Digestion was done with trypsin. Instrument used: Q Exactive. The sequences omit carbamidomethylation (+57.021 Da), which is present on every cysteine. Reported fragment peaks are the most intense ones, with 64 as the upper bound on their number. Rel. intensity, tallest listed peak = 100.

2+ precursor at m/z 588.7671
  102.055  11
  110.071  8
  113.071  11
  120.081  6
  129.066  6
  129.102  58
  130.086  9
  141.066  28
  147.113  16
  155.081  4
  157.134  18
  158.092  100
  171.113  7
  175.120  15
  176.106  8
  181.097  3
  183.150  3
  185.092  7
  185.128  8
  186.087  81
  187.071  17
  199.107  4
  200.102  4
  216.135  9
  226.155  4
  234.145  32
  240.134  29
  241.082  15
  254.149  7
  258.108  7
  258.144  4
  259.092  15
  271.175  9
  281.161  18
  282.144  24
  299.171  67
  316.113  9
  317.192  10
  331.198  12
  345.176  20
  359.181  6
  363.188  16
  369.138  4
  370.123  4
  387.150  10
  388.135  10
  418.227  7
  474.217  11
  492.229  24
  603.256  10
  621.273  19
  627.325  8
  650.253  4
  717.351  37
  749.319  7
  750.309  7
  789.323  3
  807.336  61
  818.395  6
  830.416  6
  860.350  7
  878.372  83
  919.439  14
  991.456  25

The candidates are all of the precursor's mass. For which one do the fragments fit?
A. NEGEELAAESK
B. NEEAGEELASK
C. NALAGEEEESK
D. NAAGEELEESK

C, i.e. NALAGEEEESK. Matching the b and y ions to the spectrum gives 3 for A, 2 for B, 11 for C and 6 for D.

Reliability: probable, 90%
Fragment ions: 147.113 y1+; 234.145 y2+; 363.188 y3+; 492.229 y4+; 621.273 y5+; 750.309 y6+; 807.336 y7+; 878.372 y8+; 991.456 y9+; 186.087 b2+; 299.171 b3+; 129.102 y1-H2O+; 130.086 y1-NH3+; 216.135 y2-H2O+; 345.176 y3-H2O+; 474.217 y4-H2O+; 603.256 y5-H2O+; 789.323 y7-H2O+; 281.161 b3-H2O+; 282.144 b3-NH3+; 158.092 a2+; 271.175 a3+; 129.066 AG internal; 157.134 AL-CO internal; 185.128 AL internal; 187.071 GE internal; 241.082 EE-H2O internal; 258.108 AGE internal; 259.092 EE internal; 316.113 GEE internal; 370.123 EEE-H2O internal; 387.150 AGEE internal; 388.135 EEE internal; 102.055 immonium E